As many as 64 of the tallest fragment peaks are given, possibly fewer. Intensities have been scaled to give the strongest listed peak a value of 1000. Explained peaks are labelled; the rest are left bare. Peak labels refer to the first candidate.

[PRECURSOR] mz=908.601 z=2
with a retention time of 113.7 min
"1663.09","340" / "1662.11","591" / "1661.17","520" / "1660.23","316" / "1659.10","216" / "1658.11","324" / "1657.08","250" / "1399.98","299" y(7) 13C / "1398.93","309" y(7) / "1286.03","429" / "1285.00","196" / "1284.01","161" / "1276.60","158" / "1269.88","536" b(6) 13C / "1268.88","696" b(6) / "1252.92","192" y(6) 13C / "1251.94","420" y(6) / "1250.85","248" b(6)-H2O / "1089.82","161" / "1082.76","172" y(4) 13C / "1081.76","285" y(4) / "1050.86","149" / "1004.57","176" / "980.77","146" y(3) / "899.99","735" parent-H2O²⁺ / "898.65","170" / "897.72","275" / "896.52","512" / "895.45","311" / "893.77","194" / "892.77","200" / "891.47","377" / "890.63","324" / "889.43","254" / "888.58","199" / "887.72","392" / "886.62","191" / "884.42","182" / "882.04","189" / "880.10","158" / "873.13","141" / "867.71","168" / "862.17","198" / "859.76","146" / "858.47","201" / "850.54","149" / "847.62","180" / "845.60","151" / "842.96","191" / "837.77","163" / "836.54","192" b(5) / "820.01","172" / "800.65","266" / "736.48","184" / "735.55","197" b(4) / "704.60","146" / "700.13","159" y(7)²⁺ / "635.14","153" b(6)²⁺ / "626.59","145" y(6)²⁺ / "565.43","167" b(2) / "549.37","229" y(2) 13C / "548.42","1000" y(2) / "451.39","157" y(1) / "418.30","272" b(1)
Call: [TMTpro]-LFGLTK[TMTpro]PK[TMTpro], 0.98
Modifications: a TMTpro tag on the N-terminus, a TMTpro tag on K6 and a TMTpro tag on K8
Cleavages seen: 6 of 7
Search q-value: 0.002
Protein: A-kinase anchor protein 13 (AKAP13, Q12802)
Protein's organism: Homo sapiens
Residues whose order the peaks leave open: G3-L4

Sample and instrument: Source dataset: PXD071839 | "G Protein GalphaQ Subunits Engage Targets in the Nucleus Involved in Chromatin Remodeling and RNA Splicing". Species: Homo sapiens. The peptides come from proteins digested with trypsin. MS/MS on Orbitrap Fusion, fragmentation by CID. Expect fragment mass errors of up to 0.5 m/z.